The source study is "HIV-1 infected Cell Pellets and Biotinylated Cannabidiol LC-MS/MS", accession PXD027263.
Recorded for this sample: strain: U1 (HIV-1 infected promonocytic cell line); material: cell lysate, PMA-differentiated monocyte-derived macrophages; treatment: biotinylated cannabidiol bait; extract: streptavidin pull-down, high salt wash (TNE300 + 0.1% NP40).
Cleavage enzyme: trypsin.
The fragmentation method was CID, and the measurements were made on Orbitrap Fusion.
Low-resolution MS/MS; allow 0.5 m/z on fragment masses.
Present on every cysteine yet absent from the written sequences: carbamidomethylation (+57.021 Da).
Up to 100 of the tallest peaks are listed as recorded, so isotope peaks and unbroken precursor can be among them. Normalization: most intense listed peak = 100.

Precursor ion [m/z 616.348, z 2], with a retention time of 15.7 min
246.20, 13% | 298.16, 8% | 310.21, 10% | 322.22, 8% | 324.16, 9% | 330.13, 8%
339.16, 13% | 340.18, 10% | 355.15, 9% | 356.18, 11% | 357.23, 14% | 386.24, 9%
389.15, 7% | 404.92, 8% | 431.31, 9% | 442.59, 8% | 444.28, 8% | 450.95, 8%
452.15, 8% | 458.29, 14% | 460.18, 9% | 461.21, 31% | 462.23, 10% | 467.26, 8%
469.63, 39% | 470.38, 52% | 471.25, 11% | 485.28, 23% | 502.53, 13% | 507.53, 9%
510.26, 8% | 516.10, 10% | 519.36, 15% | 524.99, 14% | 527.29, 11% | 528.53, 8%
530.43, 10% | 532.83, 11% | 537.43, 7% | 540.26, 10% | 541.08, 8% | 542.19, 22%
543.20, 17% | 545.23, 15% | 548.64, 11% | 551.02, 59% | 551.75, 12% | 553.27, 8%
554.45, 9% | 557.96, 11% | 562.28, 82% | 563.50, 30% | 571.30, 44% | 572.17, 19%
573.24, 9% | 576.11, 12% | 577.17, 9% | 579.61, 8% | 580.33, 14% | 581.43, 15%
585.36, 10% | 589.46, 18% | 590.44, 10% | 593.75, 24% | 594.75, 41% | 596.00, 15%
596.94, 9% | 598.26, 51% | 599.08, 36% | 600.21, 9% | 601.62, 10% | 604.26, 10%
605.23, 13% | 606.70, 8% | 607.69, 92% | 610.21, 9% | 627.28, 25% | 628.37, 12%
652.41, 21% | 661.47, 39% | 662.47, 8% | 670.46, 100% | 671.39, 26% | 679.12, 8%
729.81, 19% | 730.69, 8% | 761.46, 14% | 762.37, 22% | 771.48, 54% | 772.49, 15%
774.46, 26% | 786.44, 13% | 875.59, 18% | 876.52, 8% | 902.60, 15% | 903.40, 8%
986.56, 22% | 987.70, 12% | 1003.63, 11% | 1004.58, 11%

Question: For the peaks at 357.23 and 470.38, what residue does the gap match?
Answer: Between the peaks lies a gap of 113.15, matching leucine or isoleucine (L/I), for which the residue mass is 113.08.

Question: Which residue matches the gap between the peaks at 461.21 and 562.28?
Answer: Here the gap is 101.07, a match for threonine (T) with its residue mass of 101.05.

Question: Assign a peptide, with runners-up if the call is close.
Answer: LDKLTVTSQNL (prob. 0.99)

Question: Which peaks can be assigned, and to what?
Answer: y2 (246.20), y4 (461.21), y5 (562.28), y6 (661.47), y7 (762.37), y8 (875.59), y9 (1003.63), b3 (357.23), b4 (470.38), b5 (571.30), b6 (670.46), b7 (771.48), b9 (986.56), y3-H2O (356.18), y4-NH3 (444.28), y5-NH3 (545.23), b3-H2O (339.16), b5-H2O (553.27), b6-H2O (652.41), b10(2+) or y10-H2O(2+) (551.02), precursor-H2O(2+) (607.69), y4 isotope (462.23), b4 isotope (471.25), b5 isotope (572.17), y6 isotope (662.47), b6 isotope (671.39), b7 isotope (772.49), y8 isotope (876.52), b9 isotope (987.70)

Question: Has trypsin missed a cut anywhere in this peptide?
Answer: The sequence shows 1: after K3.

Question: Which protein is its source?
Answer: HLA class II histocompatibility antigen gamma chain (CD74, P04233), residues 78 to 88.

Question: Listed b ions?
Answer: b3, b4, b5, b6, b7 and b9.